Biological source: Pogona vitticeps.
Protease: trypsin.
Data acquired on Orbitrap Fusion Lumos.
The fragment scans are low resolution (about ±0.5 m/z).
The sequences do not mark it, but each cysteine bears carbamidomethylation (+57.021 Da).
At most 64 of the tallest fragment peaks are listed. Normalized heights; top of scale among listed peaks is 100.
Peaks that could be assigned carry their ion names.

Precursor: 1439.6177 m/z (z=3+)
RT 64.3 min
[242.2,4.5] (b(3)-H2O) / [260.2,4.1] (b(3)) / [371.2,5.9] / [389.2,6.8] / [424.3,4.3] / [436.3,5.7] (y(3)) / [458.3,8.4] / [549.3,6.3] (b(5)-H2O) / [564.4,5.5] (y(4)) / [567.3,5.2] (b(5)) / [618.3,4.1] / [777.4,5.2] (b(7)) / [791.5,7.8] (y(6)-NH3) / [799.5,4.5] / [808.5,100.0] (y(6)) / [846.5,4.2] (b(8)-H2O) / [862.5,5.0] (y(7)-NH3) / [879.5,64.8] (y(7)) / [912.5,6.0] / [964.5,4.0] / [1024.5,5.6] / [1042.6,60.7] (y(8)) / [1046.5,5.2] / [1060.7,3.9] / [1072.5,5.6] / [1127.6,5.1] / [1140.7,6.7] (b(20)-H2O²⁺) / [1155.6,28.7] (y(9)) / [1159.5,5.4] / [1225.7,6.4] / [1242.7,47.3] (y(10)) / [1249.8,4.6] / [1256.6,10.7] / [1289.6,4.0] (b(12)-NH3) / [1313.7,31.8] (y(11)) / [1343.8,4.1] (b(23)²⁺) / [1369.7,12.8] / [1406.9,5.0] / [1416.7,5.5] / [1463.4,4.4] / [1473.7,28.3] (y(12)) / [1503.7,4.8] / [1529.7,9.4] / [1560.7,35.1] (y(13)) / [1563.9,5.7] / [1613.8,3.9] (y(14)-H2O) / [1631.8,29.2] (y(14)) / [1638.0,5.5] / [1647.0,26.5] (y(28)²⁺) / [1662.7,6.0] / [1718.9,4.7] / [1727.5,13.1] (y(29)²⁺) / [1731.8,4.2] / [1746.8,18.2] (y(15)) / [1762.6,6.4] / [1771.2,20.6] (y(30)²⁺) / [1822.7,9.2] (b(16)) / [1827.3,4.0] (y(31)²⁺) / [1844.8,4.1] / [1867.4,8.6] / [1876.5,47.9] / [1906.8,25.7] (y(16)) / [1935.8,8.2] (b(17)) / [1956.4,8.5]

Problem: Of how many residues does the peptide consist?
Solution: It has 37 residues.

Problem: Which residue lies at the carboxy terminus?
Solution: Arginine, i.e. R.

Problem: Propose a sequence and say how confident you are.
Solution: TASFCPISCPANSHYEICTTLCDASCASLYAPFQCTR [99%]